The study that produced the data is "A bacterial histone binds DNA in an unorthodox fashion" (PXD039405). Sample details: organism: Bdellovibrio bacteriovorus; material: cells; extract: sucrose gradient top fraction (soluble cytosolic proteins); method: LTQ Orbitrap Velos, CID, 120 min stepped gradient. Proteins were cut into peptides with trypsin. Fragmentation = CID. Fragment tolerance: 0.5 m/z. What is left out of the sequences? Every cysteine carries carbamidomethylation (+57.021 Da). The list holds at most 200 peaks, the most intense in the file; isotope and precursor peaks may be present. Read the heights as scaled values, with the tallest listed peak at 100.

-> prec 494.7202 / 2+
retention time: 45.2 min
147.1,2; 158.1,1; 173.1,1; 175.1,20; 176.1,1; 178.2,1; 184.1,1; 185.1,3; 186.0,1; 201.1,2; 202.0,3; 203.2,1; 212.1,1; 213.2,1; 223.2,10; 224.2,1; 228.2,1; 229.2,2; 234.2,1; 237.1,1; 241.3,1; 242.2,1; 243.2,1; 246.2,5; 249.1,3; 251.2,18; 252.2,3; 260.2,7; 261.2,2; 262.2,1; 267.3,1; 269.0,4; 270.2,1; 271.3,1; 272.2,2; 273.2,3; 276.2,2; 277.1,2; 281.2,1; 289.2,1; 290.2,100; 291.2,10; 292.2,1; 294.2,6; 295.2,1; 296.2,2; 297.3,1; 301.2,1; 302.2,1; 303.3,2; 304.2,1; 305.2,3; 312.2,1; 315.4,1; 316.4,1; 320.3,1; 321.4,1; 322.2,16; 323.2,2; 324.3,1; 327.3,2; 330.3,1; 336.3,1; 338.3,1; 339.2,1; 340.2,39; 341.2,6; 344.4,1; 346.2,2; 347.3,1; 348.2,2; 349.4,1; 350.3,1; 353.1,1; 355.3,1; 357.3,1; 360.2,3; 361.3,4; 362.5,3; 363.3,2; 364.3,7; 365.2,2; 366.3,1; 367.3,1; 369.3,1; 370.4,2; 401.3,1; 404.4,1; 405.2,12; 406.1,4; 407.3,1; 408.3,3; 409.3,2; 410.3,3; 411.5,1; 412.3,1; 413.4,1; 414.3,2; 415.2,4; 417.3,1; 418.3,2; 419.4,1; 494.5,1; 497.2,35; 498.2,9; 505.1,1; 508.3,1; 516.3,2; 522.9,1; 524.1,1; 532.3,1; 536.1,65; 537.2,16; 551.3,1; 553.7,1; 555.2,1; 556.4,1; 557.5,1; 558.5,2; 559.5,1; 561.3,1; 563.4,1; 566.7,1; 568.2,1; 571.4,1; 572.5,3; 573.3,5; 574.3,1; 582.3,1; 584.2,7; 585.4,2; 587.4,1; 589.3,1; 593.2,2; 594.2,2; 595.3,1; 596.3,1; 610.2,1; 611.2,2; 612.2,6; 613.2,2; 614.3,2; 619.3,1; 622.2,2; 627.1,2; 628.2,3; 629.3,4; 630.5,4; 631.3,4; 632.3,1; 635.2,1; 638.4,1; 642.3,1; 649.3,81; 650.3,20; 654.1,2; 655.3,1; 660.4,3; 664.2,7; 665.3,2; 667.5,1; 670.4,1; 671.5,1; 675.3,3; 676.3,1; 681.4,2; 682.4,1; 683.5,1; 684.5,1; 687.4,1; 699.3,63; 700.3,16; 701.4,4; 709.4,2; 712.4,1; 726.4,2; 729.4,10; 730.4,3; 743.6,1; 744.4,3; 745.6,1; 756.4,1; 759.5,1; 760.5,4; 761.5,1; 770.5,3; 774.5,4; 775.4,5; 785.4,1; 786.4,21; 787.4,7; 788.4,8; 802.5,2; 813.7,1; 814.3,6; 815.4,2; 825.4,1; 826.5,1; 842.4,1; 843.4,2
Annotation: 175.1: y1 or a2; 185.1: b2-H2O; 272.2: y2-H2O; 290.2: y2; 322.2: b3-H2O; 340.2: b3; 405.2: y3; 406.1: y3 iso1; 536.1: y4; 537.2: y4 iso1; 584.2: b5; 585.4: b5 iso1; 631.3: y5-H2O; 632.3: y5-H2O iso1; 649.3: y5; 650.3: y5 iso1; 699.3: b6; 700.3: b6 iso1; 786.4: y6; 787.4: y6 iso1; 814.3: b7; 815.4: b7 iso1
Rank 1: AMHLMDDR
Confidence in the match: 0.99
Other possibilities: none found
Mods: none
Elemental formula: C39H65N13O13S2
Intensity explained: 55%
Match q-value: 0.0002
Protein's organism: Bdellovibrio bacteriovorus
Precursor neutral mass: 987.426 Da